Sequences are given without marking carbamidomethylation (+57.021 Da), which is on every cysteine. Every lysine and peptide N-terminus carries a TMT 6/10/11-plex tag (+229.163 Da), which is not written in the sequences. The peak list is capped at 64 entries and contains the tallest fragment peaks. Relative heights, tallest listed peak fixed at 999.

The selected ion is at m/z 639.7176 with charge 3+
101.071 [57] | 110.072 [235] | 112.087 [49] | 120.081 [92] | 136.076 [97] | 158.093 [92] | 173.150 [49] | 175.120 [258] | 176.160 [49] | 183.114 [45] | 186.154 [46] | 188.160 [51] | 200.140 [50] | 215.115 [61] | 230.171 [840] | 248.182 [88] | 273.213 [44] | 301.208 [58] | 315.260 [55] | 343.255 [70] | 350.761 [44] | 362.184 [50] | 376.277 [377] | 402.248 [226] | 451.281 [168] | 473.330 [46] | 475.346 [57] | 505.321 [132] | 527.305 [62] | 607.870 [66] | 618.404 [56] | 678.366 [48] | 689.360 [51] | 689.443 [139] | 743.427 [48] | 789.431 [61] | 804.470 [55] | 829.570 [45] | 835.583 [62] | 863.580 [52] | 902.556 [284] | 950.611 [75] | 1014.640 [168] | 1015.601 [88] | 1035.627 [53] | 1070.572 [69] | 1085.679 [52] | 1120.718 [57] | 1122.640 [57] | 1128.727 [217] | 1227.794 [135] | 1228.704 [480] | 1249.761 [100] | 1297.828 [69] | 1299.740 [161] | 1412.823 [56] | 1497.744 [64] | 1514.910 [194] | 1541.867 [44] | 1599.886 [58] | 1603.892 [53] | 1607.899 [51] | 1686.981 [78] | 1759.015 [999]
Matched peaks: y1 +K 376.28 | y2 +E 505.32 | y3 +L 618.40 | y4 +A 689.44 | y5 +D 804.47 | b1 +I 343.26 | b2++ +K 350.76 | b3 +Y 863.58 | b4 +S 950.61 | b6 +YD 1228.70 | b7 +A 1299.74 | b8 +L 1412.82 | b9 +E 1541.87 | a1 315.26 | a3 835.58 | immonium Y 136.08 | cleaved tag 230.17
Assignment: IKYSYDALEK - high
Mods: only the fixed ones | Formula: C81[13C]12H148N15[15N]3O24 | Error: +4.3 ppm | Bonds covered: 9 of 9 | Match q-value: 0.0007 | Neutral mass: 1916.131 Da

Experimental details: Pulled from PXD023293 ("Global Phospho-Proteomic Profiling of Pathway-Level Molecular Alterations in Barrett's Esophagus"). Species: Homo sapiens. Conditions of this sample: material: esophageal biopsy; multiplexed: Barrett's esophagus, paired adjacent normal and non-Barrett's control biopsies. Proteins were cut into peptides with trypsin. These spectra were measured on Q Exactive HF-X. The software merged each recognised isotope cluster into one peak at charge 1.